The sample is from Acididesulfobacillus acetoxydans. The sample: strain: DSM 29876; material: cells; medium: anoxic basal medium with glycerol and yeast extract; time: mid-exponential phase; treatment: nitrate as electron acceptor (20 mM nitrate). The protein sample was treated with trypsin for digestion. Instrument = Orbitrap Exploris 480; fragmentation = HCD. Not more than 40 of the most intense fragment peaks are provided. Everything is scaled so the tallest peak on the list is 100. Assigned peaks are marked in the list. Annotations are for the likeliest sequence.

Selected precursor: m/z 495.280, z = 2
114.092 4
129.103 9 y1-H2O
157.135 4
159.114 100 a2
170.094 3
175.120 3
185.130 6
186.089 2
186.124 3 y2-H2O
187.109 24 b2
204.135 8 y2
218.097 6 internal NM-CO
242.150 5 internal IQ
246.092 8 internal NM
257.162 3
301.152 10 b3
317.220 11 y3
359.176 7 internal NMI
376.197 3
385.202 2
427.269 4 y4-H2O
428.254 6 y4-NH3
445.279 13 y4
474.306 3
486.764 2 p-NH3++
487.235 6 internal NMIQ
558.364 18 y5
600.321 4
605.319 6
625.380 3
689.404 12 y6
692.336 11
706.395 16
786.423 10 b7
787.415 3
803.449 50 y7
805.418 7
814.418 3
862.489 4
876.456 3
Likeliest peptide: SVNMIQLGK, 0.99
Theoretical neutral mass: 988.5376 Da | Bonds covered: 6 of 8 | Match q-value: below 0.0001 | Protein: Dimethyl sulfoxide reductase DmsA (DEACI_1820, A0A8S0XWP5) | Residues: 353-361 | Precursor neutral mass: 988.545 Da | Order not shown by the fragments: S1-V2, G8-K9